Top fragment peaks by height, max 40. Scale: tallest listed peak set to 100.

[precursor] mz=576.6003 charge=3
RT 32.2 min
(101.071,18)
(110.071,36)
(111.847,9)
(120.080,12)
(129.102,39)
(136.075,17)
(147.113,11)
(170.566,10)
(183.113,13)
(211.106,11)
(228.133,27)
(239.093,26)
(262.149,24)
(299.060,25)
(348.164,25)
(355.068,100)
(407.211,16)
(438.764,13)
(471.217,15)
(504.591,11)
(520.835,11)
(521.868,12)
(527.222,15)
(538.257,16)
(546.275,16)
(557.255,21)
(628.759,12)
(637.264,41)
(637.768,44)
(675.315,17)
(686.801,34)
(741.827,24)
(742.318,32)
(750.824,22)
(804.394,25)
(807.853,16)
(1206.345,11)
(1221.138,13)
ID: LNQVC[Carbamidomethyl]ATHQ[Deamidated]HFESR
Est. probability: 0.95
Modified residues: carbamidomethylation on C5 and deamidation on Q9
Monoisotopic mass: 1726.7846 Da
Matched intensity: 50%
From protein: Unconventional myosin-Ib (MYO1B, O43795)
Protein positions: 479-492
Neutral mass: 1726.779 Da
What each peak is:
* 101.071 = imm. Q
* 110.071 = imm. H
* 120.080 = imm. F
* 211.106 = b(2)-NH3
* 228.133 = b(2)
* 262.149 = y(2)
* 471.217 = y(7)++
* 538.257 = y(4)
* 557.255 = y(9)++
* 628.759 = y(10)-NH3++
* 637.264 = y(10)++
* 637.768 = y(10)++ 13C
* 675.315 = y(5)
* 686.801 = y(11)++
* 741.827 = y(12)-H2O++
* 742.318 = y(12)-NH3++
* 750.824 = y(12)++
* 807.853 = y(13)++

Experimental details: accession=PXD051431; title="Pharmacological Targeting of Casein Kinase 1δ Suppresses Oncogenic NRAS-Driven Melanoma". Taxonomy: Homo sapiens. Peptides were generated by digestion with trypsin. Instrument and fragmentation method: Q Exactive, HCD.